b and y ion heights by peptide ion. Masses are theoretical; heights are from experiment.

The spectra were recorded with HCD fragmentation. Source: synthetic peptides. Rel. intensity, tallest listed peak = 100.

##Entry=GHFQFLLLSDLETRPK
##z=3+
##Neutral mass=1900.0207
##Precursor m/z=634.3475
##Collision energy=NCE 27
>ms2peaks
147.113 3 = y1; 195.088 93 = b2; 244.166 18 = y2; 251.161 4 = y4^2; 309.145 1 = b5^2
315.682 2 = y5^2; 342.156 22 = b3; 365.687 15 = b6^2; 372.224 21 = y6^2; 400.267 8 = y3
422.229 24 = b7^2; 429.738 10 = y7^2; 470.215 11 = b4; 473.254 36 = y8^2; 478.771 16 = b8^2
501.314 38 = y4; 522.287 6 = b9^2; 529.796 26 = y9^2; 579.801 4 = b10^2; 586.338 8 = y10^2
617.283 30 = b5; 630.357 66 = y5; 636.343 1 = b11^2; 642.880 6 = y11^2; 700.864 1 = b12^2
716.414 13 = y12^2; 730.367 59 = b6; 743.441 32 = y6; 751.388 1 = b13^2; 780.443 24 = y13^2
829.438 10 = b14^2; 843.451 84 = b7; 853.977 100 = y14^2; 858.468 38 = y7; 945.500 82 = y8
956.535 15 = b8; 1043.567 3 = b9; 1058.584 27 = y9; 1158.594 12 = b10; 1171.668 9 = y10
1271.678 1 = b11; 1284.752 2 = y11; 1400.721 1 = b12; 1431.821 2 = y12

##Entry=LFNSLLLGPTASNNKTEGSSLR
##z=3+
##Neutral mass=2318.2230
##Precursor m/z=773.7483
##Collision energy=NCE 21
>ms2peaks
175.119 1 = y1; 261.160 8 = b2; 375.203 4 = b3; 462.235 4 = b4; 496.262 1 = y9^2
519.289 1 = y5; 553.283 1 = y10^2; 575.319 9 = b5; 596.799 1 = y11^2; 632.318 1 = y12^2
648.331 1 = y6; 682.842 1 = y13^2; 688.403 11 = b6; 731.368 23 = y14^2; 749.379 1 = y7
759.879 100 = y15^2; 785.933 1 = b15^2; 801.487 10 = b7; 816.421 48 = y16^2; 858.508 3 = b8
872.963 49 = y17^2; 877.474 1 = y8; 900.978 1 = b17^2; 929.489 9 = b18^2; 929.505 9 = y18^2
973.005 8 = b19^2; 973.021 8 = y19^2; 991.517 1 = y9; 1030.043 20 = y20^2; 1103.577 1 = y21^2
1105.560 1 = y10; 1127.646 1 = b11; 1192.592 1 = y11; 1461.729 1 = y14

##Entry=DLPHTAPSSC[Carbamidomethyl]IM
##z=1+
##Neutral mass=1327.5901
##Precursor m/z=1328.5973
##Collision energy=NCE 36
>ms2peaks
150.058 1 = y1; 229.118 12 = b2; 263.142 4 = y2; 326.171 19 = b3; 423.173 8 = y3
463.230 79 = b4; 510.205 5 = y4; 564.278 90 = b5; 597.237 2 = y5; 635.315 73 = b6
694.290 100 = y6; 732.367 5 = b7; 765.327 37 = y7; 819.400 3 = b8; 866.375 5 = y8
906.432 4 = b9; 1003.434 19 = y9; 1066.462 9 = b10; 1100.486 54 = y10; 1179.546 8 = b11
1213.570 5 = y11

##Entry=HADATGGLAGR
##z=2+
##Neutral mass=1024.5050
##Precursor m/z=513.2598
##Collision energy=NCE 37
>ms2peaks
175.119 17 = y1; 209.103 89 = b2; 324.130 13 = b3; 473.283 10 = y5; 530.305 16 = y6
631.352 22 = y7; 702.389 63 = y8; 817.416 100 = y9; 888.453 92 = y10

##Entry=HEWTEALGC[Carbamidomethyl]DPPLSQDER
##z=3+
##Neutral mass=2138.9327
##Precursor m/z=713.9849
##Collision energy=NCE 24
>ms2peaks
175.119 3 = y1; 267.109 2 = b2; 304.162 11 = y2; 377.661 5 = b6^2; 419.188 2 = y3
422.712 6 = y7^2; 434.203 5 = b7^2; 453.188 3 = b3; 462.714 4 = b8^2; 471.238 100 = y8^2
528.751 9 = y9^2; 547.247 2 = y4; 554.236 3 = b4; 608.767 3 = y10^2; 634.279 16 = y5
637.278 4 = y11^2; 648.769 6 = b11^2; 683.278 10 = b5; 693.820 2 = y12^2; 697.296 2 = b12^2
747.363 3 = y6; 754.315 28 = b6; 844.416 26 = y7; 867.400 34 = b7; 924.421 13 = b8
941.469 61 = y8; 1056.496 12 = y9; 1084.452 7 = b9; 1199.479 36 = b10; 1216.526 2 = y10
1273.548 3 = y11

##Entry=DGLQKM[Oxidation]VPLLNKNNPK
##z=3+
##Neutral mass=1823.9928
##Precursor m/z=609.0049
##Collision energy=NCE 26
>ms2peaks
147.113 25 = y1; 173.056 3 = b2; 244.166 26 = y2; 286.140 13 = b3; 300.677 2 = y5^2
345.168 20 = b6^2; 357.698 18 = y6^2; 358.208 12 = y3; 394.702 19 = b7^2; 414.198 8 = b4
414.240 27 = y7^2; 443.229 55 = b8^2; 470.782 3 = y8^2; 472.251 26 = y4; 499.771 29 = b9^2
519.309 100 = y9^2; 542.293 17 = b5; 556.313 12 = b10^2; 568.843 12 = y10^2; 600.346 60 = y5
613.334 4 = b11^2; 642.361 29 = y11^2; 689.329 30 = b6; 706.408 53 = y12^2; 714.389 91 = y6
734.403 5 = b13^2; 770.437 29 = y13^2; 788.397 70 = b7; 791.424 24 = b14^2; 827.473 63 = y7
940.557 17 = y8; 998.534 25 = b9; 1037.610 37 = y9

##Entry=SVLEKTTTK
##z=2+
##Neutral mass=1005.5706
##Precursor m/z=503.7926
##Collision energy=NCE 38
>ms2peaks
147.113 100 = y1; 187.108 50 = b2; 248.160 13 = y2; 300.192 7 = b3; 349.208 15 = y3
410.742 10 = y7^2; 450.256 28 = y4; 578.351 33 = y5; 707.393 33 = y6; 820.477 38 = y7

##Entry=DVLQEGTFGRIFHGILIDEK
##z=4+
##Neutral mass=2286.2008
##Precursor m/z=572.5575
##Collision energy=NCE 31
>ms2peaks
147.113 27 = y1; 215.103 100 = b2; 276.155 89 = y2; 328.187 40 = b3; 391.182 18 = y3
462.761 11 = y8^2; 504.266 8 = y4; 552.278 7 = b10^2; 568.314 18 = y15^3; 608.820 4 = b11^2
611.328 36 = y16^3; 617.350 22 = y5; 654.014 18 = y17^3; 682.354 5 = b12^2; 691.709 41 = y18^3
699.399 13 = y12^2; 730.435 7 = y6; 772.933 13 = y13^2; 787.456 35 = y7; 823.457 9 = y14^2
851.967 54 = y15^2; 916.489 92 = y16^2; 924.515 9 = y8

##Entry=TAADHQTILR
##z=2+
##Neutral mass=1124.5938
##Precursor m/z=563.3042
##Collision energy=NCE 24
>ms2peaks
173.092 24 = b2; 175.119 16 = y1; 244.129 7 = b3; 288.203 5 = y2; 359.156 12 = b4
384.230 37 = y6^2; 401.287 4 = y3; 441.743 23 = y7^2; 477.262 100 = y8^2; 496.215 12 = b5
502.335 17 = y4; 512.780 26 = y9^2; 624.274 10 = b6; 630.393 26 = y5; 725.321 5 = b7
767.452 28 = y6; 838.405 5 = b8; 882.479 16 = y7; 951.489 9 = b9; 953.516 22 = y8

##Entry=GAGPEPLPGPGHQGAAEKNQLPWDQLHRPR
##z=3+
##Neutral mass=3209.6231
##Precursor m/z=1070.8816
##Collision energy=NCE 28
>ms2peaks
175.119 4 = y1; 272.172 5 = y2; 403.741 7 = y6^2; 412.183 9 = b5; 509.235 2 = b6
602.820 10 = y9^2; 622.320 20 = b7; 776.394 2 = b9; 806.474 14 = y6; 844.461 5 = y13^2
1008.530 8 = y17^2; 1072.559 6 = y18^2; 1141.089 5 = y19^2; 1218.126 15 = y21^2; 1246.636 9 = y22^2
1295.163 100 = y23^2; 1400.231 28 = y25^2

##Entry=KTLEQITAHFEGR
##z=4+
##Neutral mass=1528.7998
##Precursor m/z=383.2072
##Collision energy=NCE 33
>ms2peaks
175.119 17 = y1; 230.150 8 = b2; 232.140 24 = y2; 236.642 1 = b4^2; 254.629 1 = y4^2
323.159 100 = y5^2; 343.234 12 = b3; 358.677 27 = y6^2; 361.183 19 = y3; 409.201 46 = y7^2
465.743 9 = y8^2; 472.277 11 = b4; 508.251 67 = y4; 600.335 6 = b5; 645.310 24 = y5
716.347 8 = y6; 817.395 6 = y7